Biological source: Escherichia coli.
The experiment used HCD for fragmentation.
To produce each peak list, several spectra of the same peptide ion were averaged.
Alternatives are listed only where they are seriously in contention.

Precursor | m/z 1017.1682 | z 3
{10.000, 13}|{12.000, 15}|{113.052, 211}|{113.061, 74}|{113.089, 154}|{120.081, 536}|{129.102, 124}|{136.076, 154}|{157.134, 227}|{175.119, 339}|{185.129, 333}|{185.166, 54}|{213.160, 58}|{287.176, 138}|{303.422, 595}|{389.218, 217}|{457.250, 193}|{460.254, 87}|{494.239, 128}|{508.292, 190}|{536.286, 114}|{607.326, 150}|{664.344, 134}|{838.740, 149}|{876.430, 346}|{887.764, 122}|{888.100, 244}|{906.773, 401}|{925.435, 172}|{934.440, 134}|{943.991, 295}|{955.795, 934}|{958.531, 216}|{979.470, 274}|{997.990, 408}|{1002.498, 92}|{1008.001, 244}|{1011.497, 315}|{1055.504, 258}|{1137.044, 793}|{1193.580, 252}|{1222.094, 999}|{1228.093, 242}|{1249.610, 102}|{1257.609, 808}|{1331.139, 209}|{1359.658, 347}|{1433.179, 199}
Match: LAFGFAGIYDKDEAERIVENTAYTAER
Posterior probability: 90%
Mods: none; Elemental formula: C136H205N35O45; Intensity explained: 73%; Residues the ladder does not order: Y9-D10, K11-D12, E13-E19, N20-E26
Peak labels: 1222.094 y21++ | 955.795 y25+++ | 1257.609 y22++ | 1137.044 y19++ | 120.081 imm F | 997.990 y17++ | 906.773 y24+++ | 1359.658 y24++ | 876.430 y15++ | 175.119 y1 | 185.129 b2 | 1011.497 p-NH3+++ | 979.470 y26+++ | 1055.504 b10 | 1193.580 y20++ | 157.134 a2 | 389.218 b4 | 1331.139 y23++ | 1433.179 y25++ | 508.292 a5 | 925.435 y8 | 136.076 imm Y | 607.326 b6 | 664.344 b7 | 536.286 b5 | 1249.610 y11-NH3 | 213.160 internal IV | 185.166 internal IV-CO